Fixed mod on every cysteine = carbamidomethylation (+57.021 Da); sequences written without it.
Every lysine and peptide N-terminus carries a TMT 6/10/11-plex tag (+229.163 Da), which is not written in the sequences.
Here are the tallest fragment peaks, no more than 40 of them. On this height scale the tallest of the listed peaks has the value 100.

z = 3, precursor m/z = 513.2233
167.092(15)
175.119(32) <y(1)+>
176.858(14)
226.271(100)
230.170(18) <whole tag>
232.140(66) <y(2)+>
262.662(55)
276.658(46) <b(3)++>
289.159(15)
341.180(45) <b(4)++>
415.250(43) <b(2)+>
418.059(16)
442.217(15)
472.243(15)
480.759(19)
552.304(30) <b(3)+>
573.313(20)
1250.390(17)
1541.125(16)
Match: GQHEM[+15.9949]SEM[+15.9949]DGR, probability 99%
Modifications: oxidation on M5 and oxidation on M8; Monoisotopic mass: 1536.6500 Da; Cleavages seen: 5 of 10; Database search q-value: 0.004; From protein: Desmoglein-2 (DSG2, Q14126); Species: Homo sapiens; Precursor neutral mass: 1536.648 Da; Order taken from the database: G1-Q2, M5-D9

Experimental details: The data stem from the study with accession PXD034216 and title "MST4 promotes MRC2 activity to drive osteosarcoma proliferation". The sample was sourced from Homo sapiens. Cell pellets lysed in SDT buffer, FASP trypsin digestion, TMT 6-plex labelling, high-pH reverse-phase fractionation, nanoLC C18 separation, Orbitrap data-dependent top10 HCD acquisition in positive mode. Conditions of this sample: strain: SaOS-2; material: osteosarcoma cells; tmt mix: MST4 overexpression and empty vector control, three replicates each. Peptides were produced with trypsin as the protease. The mass spectrometer used was Orbitrap Fusion, with HCD as the fragmentation method.